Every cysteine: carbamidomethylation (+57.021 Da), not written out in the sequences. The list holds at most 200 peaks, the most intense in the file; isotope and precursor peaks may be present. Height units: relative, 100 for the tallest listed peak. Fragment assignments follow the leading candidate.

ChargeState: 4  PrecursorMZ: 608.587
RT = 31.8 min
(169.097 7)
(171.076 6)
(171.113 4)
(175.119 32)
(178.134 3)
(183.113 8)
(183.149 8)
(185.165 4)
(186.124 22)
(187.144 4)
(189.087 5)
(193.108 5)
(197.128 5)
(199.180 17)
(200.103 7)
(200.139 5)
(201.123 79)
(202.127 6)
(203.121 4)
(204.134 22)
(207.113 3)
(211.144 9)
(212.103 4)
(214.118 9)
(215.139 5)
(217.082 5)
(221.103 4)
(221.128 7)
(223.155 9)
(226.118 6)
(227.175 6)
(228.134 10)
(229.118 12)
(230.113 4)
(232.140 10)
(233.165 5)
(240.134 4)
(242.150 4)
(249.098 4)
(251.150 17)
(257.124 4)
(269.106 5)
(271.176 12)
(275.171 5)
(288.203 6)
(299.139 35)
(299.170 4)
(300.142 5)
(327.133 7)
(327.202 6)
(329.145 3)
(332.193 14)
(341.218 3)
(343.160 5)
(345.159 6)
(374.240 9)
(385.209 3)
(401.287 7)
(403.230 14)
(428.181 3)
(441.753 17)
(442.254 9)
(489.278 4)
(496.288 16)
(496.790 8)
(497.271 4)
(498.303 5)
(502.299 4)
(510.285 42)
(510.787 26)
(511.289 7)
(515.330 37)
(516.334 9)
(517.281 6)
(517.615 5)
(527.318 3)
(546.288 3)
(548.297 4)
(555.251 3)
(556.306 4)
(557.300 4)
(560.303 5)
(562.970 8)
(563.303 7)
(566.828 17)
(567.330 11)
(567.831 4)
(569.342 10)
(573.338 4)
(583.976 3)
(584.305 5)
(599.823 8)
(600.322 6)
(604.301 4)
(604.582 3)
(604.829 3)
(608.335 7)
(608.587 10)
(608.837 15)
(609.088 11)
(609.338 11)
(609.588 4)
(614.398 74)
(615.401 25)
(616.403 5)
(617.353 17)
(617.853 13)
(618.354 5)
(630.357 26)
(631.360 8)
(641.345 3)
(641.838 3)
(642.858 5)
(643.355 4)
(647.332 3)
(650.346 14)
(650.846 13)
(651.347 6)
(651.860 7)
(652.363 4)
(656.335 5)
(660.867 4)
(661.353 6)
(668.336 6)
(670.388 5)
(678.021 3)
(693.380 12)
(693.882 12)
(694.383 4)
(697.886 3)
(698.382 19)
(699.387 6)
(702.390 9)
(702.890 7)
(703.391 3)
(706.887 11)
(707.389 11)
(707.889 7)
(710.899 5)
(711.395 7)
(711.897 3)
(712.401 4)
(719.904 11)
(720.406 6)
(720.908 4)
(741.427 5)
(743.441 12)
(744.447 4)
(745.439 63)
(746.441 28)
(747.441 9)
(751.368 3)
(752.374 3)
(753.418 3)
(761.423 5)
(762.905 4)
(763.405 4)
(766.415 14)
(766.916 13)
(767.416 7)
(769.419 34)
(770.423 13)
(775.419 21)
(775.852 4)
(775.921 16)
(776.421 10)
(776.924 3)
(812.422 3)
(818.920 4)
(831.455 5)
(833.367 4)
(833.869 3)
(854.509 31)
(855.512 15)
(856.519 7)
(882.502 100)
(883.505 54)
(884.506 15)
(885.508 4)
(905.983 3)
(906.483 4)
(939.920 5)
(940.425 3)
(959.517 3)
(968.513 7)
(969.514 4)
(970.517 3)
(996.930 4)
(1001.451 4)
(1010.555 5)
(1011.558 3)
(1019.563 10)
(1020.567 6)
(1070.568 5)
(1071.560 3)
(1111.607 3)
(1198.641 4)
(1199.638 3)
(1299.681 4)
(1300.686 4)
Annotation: 175.119 (y1), 288.203 (y2), 401.287 (y3), 515.330 (y4), 614.398 (y5), 745.439 (y6), 1010.555 (y8), 1111.607 (y9), 556.306 (y9++), 1198.641 (y10), 599.823 (y10++), 1299.681 (y11), 650.346 (y11++), 706.887 (y12++), 227.175 (b2), 569.342 (b5), 698.382 (b6), 769.419 (b7), 882.502 (b8), 441.753 (b8++), 1019.563 (b9), 510.285 (b9++), 566.828 (b10++), 617.353 (b11++), 660.867 (b12++), 711.395 (b13++), 775.419 (b14++), 517.281 (b14+++), 562.970 (b15+++), 271.176 (y2-NH3), 498.303 (y4-NH3), 497.271 (y8-NH3++), 641.345 (y11-H2O++), 641.838 (y11-NH3++), 697.886 (y12-H2O++), 651.860 (b12-H2O++), 702.390 (b13-H2O++), 766.415 (b14-H2O++), 199.180 (a2), 670.388 (a6), 741.427 (a7), 854.509 (a8), 608.587 (precursor++++), 171.076 (int TS-H2O), 186.124 (int VN-CO), 187.144 (int LT-CO), 189.087 (int TS), 197.128 (int LT-H2O), 200.139 (int NL-CO), 212.103 (int TQ-H2O), 214.118 (int VN), 215.139 (int LT), 223.155 (int LH-CO), 228.134 (int NL), 230.113 (int TQ), 251.150 (int LH), 269.106 (int HM), 327.202 (int VNL), 341.218 (int NLL), 345.159 (int MVN), 442.254 (b8++ isotope), 510.787 (b9++ isotope), 511.289 (b9++ 2nd isotope), 516.334 (y4 isotope), 517.615 (b14+++ isotope), 563.303 (b15+++ isotope), 567.330 (b10++ isotope), 567.831 (b10++ 2nd isotope), 600.322 (y10++ isotope), 608.837 (precursor++++ isotope), 609.088 (precursor++++ 2nd isotope), 609.338 (precursor++++ 3rd isotope), 615.401 (y5 isotope), 616.403 (y5 2nd isotope), 617.853 (b11++ isotope), 618.354 (b11++ 2nd isotope), 650.846 (y11++ isotope), 651.347 (y11++ 2nd isotope), 652.363 (b12-H2O++ isotope), 699.387 (b6 isotope), 702.890 (b13-H2O++ isotope), 703.391 (b13-H2O++ 2nd isotope), 707.389 (y12++ isotope), 707.889 (y12++ 2nd isotope), 711.897 (b13++ isotope), 712.401 (b13++ 2nd isotope), 746.441 (y6 isotope), 747.441 (y6 2nd isotope), 766.916 (b14-H2O++ isotope), 767.416 (b14-H2O++ 2nd isotope), 770.423 (b7 isotope), 775.921 (b14++ isotope), 776.421 (b14++ 2nd isotope), 776.924 (b14++ 3rd isotope), 855.512 (a8 isotope), 856.519 (a8 2nd isotope), 883.505 (b8 isotope), 884.506 (b8 2nd isotope), 885.508 (b8 3rd isotope), 1011.558 (y8 isotope), 1020.567 (b9 isotope), 1199.638 (y10 isotope), 1300.686 (y11 isotope)
Best candidate: LIARDEALHLTSTQHMVNLLR 0.99
Chemical formula: C105H179N33O31S
Calculated monoisotopic mass: 2430.3165 Da
Intensity explained: 66%
Backbone bonds with an ion: 17 of 20
From protein: ribonucleoside-diphosphate reductase (nrdB, B6EN44)
Taxon: Aliivibrio salmonicida
Observed mass: 2430.319 Da
Order not shown by the fragments: A3-D5

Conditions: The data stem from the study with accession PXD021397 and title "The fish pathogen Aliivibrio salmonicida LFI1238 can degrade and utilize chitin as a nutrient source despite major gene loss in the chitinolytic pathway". Sample: Aliivibrio salmonicida LFI1238. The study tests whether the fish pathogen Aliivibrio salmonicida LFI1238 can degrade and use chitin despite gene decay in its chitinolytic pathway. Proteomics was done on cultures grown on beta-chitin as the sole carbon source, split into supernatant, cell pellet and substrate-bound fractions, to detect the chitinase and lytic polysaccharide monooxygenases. Sample conditions: strain: LFI1238; medium: minimal medium with 1% beta-chitin as sole carbon source; time: mid-exponential phase. Digestion was done with trypsin. The fragmentation method was HCD, and the measurements were made on Q Exactive.